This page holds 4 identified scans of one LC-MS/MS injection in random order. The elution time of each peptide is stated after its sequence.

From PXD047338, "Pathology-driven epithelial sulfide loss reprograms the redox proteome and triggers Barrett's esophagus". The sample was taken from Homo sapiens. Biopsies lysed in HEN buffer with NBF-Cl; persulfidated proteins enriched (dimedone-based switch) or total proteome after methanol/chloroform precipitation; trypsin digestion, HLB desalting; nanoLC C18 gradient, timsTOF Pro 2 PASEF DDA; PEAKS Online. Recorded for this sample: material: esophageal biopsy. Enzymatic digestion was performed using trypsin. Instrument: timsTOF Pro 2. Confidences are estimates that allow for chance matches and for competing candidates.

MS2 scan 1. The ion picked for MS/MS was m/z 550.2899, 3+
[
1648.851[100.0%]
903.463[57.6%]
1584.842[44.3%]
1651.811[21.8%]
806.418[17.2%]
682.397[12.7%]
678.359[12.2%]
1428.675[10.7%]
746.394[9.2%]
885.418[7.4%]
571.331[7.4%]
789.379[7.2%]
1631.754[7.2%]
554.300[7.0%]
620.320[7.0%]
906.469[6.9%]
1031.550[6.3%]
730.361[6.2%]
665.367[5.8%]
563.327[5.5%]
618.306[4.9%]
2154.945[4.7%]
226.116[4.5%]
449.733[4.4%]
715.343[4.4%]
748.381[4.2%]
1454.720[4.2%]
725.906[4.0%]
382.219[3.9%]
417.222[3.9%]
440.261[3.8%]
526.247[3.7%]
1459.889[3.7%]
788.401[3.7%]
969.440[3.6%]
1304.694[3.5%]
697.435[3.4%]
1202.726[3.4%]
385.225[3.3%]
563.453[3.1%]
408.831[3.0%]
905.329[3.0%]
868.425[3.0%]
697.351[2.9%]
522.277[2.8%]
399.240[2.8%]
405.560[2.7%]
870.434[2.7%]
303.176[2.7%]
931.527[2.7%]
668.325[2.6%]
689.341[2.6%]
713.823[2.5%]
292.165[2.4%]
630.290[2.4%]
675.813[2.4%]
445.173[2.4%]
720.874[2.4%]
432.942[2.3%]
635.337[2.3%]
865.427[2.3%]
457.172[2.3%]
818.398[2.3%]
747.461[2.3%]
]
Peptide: RM[Oxidation]LSNKPQDFQIR
Posterior probability: 99%
Assignments: p = 1648.851, y7 = 903.463, y6 = 806.418, b6-CH4SO = 682.397, y5 = 678.359, b6 = 746.394, y6-NH3 = 789.379, b5-CH4SO = 554.300, y8 = 1031.550, y4 = 563.327, b5 = 618.306, b3 = 417.222, b4-CH4SO = 440.261, y6-H2O = 788.401, y3-NH3 = 399.240
Retention time: 34.7 min

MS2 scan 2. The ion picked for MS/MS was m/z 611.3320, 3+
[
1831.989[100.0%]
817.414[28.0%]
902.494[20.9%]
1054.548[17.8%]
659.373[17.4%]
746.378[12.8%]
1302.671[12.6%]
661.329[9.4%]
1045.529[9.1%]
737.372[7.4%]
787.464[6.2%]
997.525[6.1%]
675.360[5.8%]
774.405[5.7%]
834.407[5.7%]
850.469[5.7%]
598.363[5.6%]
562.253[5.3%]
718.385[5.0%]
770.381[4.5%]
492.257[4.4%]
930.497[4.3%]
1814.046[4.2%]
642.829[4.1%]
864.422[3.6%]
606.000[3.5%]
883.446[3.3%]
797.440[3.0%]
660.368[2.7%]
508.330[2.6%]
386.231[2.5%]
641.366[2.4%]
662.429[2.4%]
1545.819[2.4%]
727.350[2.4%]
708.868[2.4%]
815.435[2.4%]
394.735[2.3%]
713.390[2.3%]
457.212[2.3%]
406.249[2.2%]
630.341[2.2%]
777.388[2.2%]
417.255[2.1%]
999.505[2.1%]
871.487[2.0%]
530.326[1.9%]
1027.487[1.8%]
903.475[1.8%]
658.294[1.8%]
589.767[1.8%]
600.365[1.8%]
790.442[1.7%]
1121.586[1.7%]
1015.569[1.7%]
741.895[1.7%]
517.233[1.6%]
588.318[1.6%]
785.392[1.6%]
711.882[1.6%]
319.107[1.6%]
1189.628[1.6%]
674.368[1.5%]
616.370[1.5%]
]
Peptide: FREELAALDKEIEIR
Posterior probability: 99%
Assignments: p = 1831.989, b7 = 817.414, y7 = 902.494, y5 = 659.373, b6 = 746.378, b11 = 1302.671, b9 = 1045.529, y6 = 787.464, b4 = 562.253, a6 = 718.385, b8 = 930.497, b11-H2O++ = 642.829, y5-H2O = 641.366, y4 = 530.326, y8 = 1015.569
Retention time: 80.4 min

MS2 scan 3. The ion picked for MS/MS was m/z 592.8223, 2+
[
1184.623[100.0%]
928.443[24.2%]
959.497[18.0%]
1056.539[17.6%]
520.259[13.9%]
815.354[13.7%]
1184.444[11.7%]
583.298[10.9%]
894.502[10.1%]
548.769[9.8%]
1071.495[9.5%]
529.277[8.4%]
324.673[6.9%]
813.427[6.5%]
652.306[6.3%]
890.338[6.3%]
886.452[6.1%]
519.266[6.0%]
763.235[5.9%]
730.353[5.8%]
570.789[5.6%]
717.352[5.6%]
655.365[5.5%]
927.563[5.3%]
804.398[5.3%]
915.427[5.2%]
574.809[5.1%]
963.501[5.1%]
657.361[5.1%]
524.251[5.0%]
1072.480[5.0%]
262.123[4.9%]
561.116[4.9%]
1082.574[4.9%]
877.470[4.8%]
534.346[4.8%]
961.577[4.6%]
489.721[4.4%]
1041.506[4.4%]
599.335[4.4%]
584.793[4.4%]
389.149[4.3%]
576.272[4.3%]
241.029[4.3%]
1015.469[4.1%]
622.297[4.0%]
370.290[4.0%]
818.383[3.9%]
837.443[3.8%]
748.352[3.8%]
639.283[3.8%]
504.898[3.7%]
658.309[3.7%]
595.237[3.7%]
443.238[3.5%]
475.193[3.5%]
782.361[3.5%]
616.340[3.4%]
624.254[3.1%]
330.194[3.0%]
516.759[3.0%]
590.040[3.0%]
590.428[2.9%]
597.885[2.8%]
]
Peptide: KKIYQDAYR
Posterior probability: 99%
Assignments: y7 = 928.443, y8 = 1056.539, y8-NH3++ = 520.259, y6 = 815.354, y5 = 652.306, y4 = 524.251
Retention time: 13.1 min

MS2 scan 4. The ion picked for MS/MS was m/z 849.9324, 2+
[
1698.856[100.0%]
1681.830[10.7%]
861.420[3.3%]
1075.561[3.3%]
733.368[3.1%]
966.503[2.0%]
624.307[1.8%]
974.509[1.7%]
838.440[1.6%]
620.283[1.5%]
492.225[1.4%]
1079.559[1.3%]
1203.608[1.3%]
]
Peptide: [Gln->pyro-Glu]-QKQQQTLQLQEESK
Posterior probability: 99%
Assignments: p = 1698.856, y7 = 861.420, y9 = 1075.561, y6 = 733.368, b8 = 966.503, b5 = 624.307, y8 = 974.509, b7 = 838.440, y5 = 620.283, y4 = 492.225, b9 = 1079.559, y10 = 1203.608
Retention time: 34.2 min